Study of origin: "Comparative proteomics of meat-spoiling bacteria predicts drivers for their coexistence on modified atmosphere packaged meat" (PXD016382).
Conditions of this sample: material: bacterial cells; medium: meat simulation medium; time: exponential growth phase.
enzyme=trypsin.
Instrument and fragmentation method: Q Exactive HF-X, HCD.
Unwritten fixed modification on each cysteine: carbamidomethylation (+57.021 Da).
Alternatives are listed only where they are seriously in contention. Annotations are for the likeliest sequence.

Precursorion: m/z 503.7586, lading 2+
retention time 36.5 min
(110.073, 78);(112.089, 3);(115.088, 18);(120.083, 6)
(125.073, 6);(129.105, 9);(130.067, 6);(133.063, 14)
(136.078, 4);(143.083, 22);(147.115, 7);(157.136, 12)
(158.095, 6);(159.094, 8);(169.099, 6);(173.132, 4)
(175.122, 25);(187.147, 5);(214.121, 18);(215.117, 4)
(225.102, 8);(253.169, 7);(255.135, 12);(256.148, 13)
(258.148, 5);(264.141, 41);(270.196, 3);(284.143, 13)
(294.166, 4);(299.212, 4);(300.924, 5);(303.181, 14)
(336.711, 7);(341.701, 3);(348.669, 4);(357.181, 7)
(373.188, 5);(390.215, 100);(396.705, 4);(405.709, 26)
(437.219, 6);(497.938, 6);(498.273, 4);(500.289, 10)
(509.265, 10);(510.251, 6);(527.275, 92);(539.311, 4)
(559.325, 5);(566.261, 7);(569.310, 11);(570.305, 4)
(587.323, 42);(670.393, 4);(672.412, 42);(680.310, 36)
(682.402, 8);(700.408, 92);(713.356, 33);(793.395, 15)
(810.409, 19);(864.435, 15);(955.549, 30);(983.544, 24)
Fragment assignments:
175.122 → y1
437.219 → y3
566.261 → y4
680.310 → y5
793.395 → y6
864.435 → y7
143.083 → b2
214.121 → b3
158.095 → y1-NH3
125.073 → b2-H2O
115.088 → a2
112.089 → immonium R-NH3
120.083 → immonium F
Top candidate: AAAINEFDR [confident, 99%]
PTMs: none
Formula: C43H67N13O15
Calculated mass: 1005.4880 Da
Matched intensity: 17%
Cleavages seen: 6 of 8
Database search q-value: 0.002
Residues whose order the peaks leave open: F7-D8